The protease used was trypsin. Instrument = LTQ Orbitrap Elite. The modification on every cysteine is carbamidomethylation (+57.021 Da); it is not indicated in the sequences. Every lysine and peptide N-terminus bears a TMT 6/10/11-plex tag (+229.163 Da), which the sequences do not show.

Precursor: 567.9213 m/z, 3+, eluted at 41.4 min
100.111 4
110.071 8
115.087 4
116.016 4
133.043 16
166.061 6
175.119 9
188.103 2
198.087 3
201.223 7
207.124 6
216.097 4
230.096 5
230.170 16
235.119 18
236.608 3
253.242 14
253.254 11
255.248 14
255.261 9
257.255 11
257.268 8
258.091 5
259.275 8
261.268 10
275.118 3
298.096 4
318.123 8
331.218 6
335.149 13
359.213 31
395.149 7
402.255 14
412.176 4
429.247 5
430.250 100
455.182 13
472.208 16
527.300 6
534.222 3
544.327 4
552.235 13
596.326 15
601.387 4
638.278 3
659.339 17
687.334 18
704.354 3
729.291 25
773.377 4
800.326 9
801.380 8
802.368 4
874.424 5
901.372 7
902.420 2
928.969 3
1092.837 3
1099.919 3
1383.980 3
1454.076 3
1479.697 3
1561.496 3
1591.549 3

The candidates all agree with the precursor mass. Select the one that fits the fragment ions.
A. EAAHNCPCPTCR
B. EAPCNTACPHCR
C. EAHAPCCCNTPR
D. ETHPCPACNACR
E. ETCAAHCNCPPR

Option B. b and y ions matched in the spectrum: 4 for A, 13 for B, 3 for C, 3 for D and 2 for E.

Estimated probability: 0.99
Annotated peaks: {"imm H": 110.071, "imm C(cam)": 133.043, "y1+": 175.119, "NT-CO internal": 188.103, "NT-H2O internal": 198.087, "PH-CO internal": 207.124, "NT internal": 216.097, "PC-CO internal": 230.096, "whole tag": 230.170, "PH internal": 235.119, "y3++": 236.608, "PC internal": 258.091, "HC internal": 298.096, "y2-NH3+": 318.123, "a1+": 331.218, "y2+": 335.149, "b1+": 359.213, "CPH internal": 395.149, "a2+": 402.255, "b2+": 430.250, "y3-NH3+": 455.182, "y3+": 472.208, "b3+": 527.300, "y4-NH3+": 552.235, "a4+": 659.339, "b4+": 687.334, "y5+": 729.291, "a5+": 773.377, "y6+": 800.326, "b5+": 801.380, "a6+": 874.424, "y7+": 901.372, "b6+": 902.420}